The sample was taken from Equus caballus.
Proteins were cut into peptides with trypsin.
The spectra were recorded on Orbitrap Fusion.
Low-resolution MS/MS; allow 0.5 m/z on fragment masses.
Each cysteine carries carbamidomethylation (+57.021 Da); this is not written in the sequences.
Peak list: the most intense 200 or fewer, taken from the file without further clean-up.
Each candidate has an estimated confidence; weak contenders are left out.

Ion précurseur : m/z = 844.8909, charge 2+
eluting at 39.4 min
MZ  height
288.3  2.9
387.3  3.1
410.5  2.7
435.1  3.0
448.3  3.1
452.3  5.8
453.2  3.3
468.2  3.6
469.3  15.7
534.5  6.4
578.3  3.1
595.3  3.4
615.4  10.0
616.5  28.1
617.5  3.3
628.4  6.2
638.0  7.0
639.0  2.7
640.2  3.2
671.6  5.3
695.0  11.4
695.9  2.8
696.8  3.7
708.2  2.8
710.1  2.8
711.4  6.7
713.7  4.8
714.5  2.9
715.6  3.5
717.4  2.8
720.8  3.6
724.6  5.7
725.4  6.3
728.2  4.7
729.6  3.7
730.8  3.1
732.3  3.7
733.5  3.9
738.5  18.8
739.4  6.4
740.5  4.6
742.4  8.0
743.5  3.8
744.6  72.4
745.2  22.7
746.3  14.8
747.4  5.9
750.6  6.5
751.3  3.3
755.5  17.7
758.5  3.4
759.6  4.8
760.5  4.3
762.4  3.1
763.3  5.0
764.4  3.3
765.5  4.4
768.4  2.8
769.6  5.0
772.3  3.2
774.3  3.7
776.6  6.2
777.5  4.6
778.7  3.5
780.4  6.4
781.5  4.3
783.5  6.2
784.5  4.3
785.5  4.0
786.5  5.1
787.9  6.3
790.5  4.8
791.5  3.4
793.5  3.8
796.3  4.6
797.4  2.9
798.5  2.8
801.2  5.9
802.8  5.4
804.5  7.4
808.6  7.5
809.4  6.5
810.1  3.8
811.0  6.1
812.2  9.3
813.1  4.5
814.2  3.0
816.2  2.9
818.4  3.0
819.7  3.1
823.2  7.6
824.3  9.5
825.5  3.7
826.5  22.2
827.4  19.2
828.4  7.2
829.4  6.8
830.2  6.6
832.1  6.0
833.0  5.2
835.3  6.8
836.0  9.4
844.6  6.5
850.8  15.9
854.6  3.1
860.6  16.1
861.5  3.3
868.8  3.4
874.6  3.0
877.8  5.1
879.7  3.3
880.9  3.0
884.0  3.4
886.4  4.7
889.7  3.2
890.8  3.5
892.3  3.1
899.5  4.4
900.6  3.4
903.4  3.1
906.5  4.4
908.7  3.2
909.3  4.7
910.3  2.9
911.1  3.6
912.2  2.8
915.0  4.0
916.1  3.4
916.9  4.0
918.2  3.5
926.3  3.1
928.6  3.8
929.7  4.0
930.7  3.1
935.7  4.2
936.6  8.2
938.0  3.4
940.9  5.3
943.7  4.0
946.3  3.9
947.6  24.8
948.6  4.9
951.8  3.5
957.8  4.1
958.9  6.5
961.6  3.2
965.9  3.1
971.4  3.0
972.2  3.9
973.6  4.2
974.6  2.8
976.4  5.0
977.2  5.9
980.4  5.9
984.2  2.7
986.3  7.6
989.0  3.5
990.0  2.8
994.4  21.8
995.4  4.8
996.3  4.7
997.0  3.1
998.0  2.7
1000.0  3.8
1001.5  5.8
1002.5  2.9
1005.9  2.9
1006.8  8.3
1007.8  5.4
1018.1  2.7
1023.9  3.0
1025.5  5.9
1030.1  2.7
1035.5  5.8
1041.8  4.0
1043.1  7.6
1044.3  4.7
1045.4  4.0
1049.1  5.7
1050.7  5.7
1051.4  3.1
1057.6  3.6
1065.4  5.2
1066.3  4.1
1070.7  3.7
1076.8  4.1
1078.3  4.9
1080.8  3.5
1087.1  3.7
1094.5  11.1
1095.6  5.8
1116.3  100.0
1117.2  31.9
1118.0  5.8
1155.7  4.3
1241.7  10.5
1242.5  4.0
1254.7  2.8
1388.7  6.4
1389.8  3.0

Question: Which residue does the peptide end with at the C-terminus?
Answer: R, arginine.

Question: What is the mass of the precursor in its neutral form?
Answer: 1687.767 Da, where the mass equals 2 times (m/z − 1.00728).

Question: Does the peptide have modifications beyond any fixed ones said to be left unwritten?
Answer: Yes, as follows: oxidation on M6.

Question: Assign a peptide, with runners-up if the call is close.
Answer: NGEFFM[+15.9949]SPNDFVIR
Confidence: near certain

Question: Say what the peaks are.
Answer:
- y(2), 288.3
- y(3), 387.3
- b(4), 448.3
- y(4), 534.5
- b(5)-NH3, 578.3
- b(5), 595.3
- y(11)^2, 695.0
- b(6)-NH3, 725.4
- b(6), 742.4
- b(6) 13C, 743.5
- parent-H2O^2, 836.0
- y(7), 860.6
- y(7) 13C, 861.5
- y(8), 947.6
- y(8) 13C, 948.6
- y(9), 1094.5
- y(9) 13C, 1095.6
- y(10), 1241.7
- y(10) 13C, 1242.5